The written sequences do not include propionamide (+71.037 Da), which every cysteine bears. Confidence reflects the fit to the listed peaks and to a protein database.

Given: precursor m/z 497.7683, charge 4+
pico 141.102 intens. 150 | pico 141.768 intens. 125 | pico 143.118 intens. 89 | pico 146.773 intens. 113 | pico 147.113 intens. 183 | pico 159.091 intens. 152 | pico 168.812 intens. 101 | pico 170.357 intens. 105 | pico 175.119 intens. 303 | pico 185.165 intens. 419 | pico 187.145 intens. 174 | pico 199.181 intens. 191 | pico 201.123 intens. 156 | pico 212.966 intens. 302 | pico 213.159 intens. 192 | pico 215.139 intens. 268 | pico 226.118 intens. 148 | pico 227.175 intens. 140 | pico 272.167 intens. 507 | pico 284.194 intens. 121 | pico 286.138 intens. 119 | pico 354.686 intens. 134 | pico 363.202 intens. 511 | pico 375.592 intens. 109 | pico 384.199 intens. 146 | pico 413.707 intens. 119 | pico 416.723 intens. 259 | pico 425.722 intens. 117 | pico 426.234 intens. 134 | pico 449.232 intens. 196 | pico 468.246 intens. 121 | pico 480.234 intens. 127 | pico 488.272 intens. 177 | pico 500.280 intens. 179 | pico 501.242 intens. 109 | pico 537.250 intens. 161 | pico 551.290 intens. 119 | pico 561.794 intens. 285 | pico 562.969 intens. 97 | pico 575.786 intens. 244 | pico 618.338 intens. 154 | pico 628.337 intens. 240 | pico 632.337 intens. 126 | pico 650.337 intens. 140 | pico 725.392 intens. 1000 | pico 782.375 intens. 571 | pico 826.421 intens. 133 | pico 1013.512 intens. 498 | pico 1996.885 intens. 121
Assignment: ARDHGLLSYHIPQVEPR
Confidence in the match: 99%
Elemental formula: C88H138N28O25; Calculated mass: 1987.0388 Da; Explained intensity: 54%; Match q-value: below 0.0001; Organism: Bos taurus; Observed mass: 1987.044 Da; Residues the ladder does not order: A1-H4, L7-Y9, V14-E15
Interpreted peaks:
m/z 725.392: y6
m/z 363.202: y6^2+
m/z 272.167: y2
m/z 1013.512: b9
m/z 175.119: y1
m/z 416.723: b8-H2O^2+
m/z 575.786: b10^2+
m/z 628.337: y5
m/z 199.181: internal LL-CO
m/z 500.280: y4
m/z 488.272: y8^2+
m/z 537.250: b5
m/z 201.123: internal LS
m/z 226.118: internal PQ
m/z 384.199: b10^3+
m/z 227.175: internal LL
m/z 650.337: b6
m/z 354.686: y6-NH3^2+
m/z 480.234: b4
m/z 632.337: b11^2+
m/z 284.194: internal GLL
m/z 501.242: internal LSYH

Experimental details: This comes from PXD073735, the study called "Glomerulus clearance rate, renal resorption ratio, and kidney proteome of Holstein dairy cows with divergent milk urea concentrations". organism=Bos taurus. Experimental condition: strain: German Holstein; material: kidney cortex and medulla; medium: total mixed ration, 15% crude protein. Peptides were generated by digestion with trypsin. Source instrument: Q Exactive HF.